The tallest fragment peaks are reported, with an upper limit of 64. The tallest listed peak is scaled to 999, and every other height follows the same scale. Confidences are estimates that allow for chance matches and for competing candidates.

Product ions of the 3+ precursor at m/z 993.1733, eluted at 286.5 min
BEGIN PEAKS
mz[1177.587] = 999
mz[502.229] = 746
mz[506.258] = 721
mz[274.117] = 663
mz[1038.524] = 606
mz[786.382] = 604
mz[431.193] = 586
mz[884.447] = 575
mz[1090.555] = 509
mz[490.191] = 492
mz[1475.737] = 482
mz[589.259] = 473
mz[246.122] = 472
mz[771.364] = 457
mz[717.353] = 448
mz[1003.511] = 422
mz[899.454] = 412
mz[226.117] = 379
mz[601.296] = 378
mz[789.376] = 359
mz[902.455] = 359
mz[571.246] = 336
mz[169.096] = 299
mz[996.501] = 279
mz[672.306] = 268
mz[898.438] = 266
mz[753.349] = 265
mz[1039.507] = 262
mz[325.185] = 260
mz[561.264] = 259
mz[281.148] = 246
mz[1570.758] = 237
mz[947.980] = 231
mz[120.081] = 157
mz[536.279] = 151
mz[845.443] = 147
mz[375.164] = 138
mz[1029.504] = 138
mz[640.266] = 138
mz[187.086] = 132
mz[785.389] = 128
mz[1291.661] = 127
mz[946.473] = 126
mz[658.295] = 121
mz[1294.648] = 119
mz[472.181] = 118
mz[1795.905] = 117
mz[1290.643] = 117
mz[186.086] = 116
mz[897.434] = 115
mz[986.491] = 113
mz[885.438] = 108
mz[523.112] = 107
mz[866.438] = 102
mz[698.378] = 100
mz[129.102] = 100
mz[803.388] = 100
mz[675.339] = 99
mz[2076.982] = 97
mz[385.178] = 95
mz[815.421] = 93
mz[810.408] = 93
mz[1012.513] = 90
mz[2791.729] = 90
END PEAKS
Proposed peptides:
  SWTDVSLLPAFDAVGQLSSGTKPNPQVY | high, 99%
Chemical formula: C135H205N33O43; Theoretical neutral mass: 2976.4869 Da; Explained intensity: 70%; Protein match: 2'-5'-oligoadenylate synthase 3 (OAS3, Q9Y6K5); Location: 539-566; Species: Homo sapiens; Measured neutral mass: 2976.498 Da; Residues the ladder does not order: S1-W2, S6-L7, P9-V14, G15-L17, G20-T21, P23-N24, P25-Q26, V27-Y28
What each peak is:
1177.59 y_11
502.23 internal WTDV
506.26 y_4
274.12 b_2
1038.52 y_20²⁺
431.19 internal PAFD
884.45 b_8-H2O
1090.56 y_10
490.19 b_4
1475.74 y_14
589.26 b_5
246.12 a_2
771.36 b_7-H2O
717.35 y_6
1003.51 y_9
226.12 internal PQ
601.30 internal PAFDAV
789.38 b_7
902.46 b_8
571.25 b_5-H2O
169.10 internal PA
325.19 internal PQV
561.26 a_5
281.15 y_2
120.08 immonium F
536.28 internal PNPQV
845.44 y_7
375.16 b_3
1029.50 y_20-H2O²⁺
472.18 b_4-H2O
186.09 internal GQ
986.49 y_9-NH3

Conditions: The specimen is from Homo sapiens. Recorded for this sample: fraction: 09. Tandem mass spectra were obtained by HCD.